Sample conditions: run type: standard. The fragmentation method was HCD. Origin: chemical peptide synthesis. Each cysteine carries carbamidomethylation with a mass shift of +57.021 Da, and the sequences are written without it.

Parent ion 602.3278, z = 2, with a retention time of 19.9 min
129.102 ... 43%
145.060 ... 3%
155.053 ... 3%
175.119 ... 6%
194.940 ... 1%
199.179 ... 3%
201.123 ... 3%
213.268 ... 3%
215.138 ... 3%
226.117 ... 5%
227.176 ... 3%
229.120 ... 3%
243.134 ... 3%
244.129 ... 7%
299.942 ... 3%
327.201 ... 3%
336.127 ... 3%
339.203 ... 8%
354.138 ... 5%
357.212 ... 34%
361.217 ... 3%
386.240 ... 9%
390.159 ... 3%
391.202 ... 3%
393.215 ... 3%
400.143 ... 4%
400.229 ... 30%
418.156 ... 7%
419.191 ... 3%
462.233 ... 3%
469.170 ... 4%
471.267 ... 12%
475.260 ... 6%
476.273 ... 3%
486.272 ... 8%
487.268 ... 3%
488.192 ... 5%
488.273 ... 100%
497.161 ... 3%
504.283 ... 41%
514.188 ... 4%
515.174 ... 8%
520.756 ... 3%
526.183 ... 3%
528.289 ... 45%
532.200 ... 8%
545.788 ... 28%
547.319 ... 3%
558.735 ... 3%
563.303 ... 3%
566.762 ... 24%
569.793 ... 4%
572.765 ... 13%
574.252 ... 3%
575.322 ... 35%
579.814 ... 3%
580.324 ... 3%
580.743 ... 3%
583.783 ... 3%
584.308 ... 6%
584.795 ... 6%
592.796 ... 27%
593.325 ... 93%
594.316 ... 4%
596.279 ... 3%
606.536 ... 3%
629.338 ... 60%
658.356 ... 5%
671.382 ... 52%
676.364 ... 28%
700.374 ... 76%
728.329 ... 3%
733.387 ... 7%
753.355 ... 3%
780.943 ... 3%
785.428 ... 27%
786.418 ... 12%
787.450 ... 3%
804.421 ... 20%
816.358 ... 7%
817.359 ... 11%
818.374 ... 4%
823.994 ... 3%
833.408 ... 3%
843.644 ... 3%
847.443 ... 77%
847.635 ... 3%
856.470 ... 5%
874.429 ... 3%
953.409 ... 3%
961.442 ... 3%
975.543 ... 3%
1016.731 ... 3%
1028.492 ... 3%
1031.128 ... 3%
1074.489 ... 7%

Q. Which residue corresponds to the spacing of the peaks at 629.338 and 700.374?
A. It works out to 71.036, which fits alanine (A) (residue mass 71.037).

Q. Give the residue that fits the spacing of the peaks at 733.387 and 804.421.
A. That is a gap of 71.034, so it matches alanine (A) (residue mass 71.037).

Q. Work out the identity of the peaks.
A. [(175.119, "y1 +R"), (400.229, "y4 +PGA"), (471.267, "y5 +A"), (528.289, "y6 +G"), (629.338, "y7 +T"), (700.374, "y8 +A"), (847.443, "y9 +F"), (975.543, "y10 +K"), (488.273, "y10++"), (545.788, "y11++ +D"), (229.120, "b2 +ID"), (357.212, "b3 +K"), (504.283, "b4 +F"), (575.322, "b5 +A"), (676.364, "b6 +T"), (733.387, "b7 +G"), (804.421, "b8 +A"), (339.203, "b3-H2O"), (486.272, "b4-H2O"), (658.356, "b6-H2O"), (786.418, "b8-H2O"), (201.123, "a2"), (593.325, "parent-H2O++"), (226.117, "int(GAP)"), (244.129, "int(DK)"), (462.233, "int(DKFA)")]

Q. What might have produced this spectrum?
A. IDKFATGAPGAR
Assignment confidence: 99%
Next best: n/a

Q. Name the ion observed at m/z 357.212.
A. m/z 357.212 = b3; the first 3 residues (IDK), charge 1+.

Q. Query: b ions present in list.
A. b2, b3, b4, b5, b6, b7 and b8.

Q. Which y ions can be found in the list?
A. y1, y4, y5, y6, y7, y8, y9, y10 and y11.